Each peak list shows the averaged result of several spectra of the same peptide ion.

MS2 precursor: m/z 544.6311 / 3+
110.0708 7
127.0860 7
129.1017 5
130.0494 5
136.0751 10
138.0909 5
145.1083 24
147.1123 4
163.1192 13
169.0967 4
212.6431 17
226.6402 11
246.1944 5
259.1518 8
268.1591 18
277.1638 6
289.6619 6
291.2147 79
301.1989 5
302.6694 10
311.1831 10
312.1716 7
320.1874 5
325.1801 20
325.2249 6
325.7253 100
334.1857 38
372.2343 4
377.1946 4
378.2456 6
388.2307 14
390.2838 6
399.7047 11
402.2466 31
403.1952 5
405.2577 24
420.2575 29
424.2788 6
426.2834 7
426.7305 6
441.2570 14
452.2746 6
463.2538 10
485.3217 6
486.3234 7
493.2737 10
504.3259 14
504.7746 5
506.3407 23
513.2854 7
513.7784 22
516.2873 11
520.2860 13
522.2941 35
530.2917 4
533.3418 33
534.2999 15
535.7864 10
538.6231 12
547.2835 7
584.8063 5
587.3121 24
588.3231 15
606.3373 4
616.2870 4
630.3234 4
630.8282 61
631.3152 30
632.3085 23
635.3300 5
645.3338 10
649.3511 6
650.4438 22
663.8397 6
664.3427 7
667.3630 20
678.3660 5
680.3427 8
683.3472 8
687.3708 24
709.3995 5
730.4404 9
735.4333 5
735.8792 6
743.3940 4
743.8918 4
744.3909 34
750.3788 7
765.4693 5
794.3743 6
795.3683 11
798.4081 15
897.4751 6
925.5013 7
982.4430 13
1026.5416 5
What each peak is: y3 2+ (325.7253) | y1 (291.2147) | y8 2+ (630.8282) | y7 2+ (587.3121) | y9 2+ (687.3708) | tag ion (145.1083) | y6 2+ (513.7784) | y3 (650.4438) | b4-H2O (588.3231) | b3-H2O (441.2570) | b7 (982.4430) | precursor-H2O 3+ (538.6231) | y5 2+ (463.2538) | b1 (259.1518) | y5 (925.5013) | y9-H2O 2+ (678.3660) | y6 (1026.5416) | y4 (765.4693) | y6-H2O 2+ (504.7746) | b4 (606.3373) | b2 (372.2343)
Peptide: [+144.1021]-NLSFTC[+57.0215]DSK[+144.1021]K[+144.1021], probability 99%
Explained intensity: 36%
Organism: Plasmodium falciparum
Order not shown by the fragments: S8-K9

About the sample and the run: Species sampled: Plasmodium falciparum. Which fragmentation method? HCD.